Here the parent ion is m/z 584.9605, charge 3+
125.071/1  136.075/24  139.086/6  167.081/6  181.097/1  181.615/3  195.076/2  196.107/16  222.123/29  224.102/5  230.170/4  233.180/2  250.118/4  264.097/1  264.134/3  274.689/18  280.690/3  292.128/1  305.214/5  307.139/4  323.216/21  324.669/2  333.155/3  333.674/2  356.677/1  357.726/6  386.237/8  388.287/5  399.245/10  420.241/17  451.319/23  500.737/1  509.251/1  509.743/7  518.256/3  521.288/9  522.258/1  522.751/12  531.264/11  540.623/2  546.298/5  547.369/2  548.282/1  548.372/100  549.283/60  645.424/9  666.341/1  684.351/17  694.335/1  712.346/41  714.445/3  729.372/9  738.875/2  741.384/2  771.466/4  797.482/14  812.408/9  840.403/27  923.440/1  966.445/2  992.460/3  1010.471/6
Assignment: [+304.2071]-DEYQTS[+79.9663]PPK[+304.2071]
Reliability: very high
Not ruled out: none found
Calculated mass: 1751.8628 Da
Precursor mass error: -1.8 ppm
Share of listed intensity explained: 67%
Cleavages seen: 7 of 8
Taxon: Homo sapiens
Ions assigned:
136.075 Y immonium
264.134 internal-YQ-CO
274.689 y2++
292.128 internal-YQ
305.214 whole tag
323.216 y3++
357.726 y4-H3PO4++
420.241 b1
451.319 y1
521.288 a2
548.372 y2
549.283 b2
645.424 y3
684.351 a3
694.335 b3-H2O
712.346 b3
714.445 y4-H3PO4
812.408 a4
840.403 b4
923.440 b5-H2O
1010.471 b6-H3PO4

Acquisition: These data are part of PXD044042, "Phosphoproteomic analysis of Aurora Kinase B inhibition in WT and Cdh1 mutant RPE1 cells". Source organism: Homo sapiens. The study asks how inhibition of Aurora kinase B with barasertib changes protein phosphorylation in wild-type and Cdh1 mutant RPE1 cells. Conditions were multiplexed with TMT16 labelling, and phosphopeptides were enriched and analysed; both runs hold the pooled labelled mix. Conditions of this sample: strain: RPE1; material: cells; tmt mix: wild type and Cdh1 mutant, barasertib and untreated. Proteins were cut into peptides with trypsin. Fragmentation by HCD; spectra measured on Orbitrap Eclipse.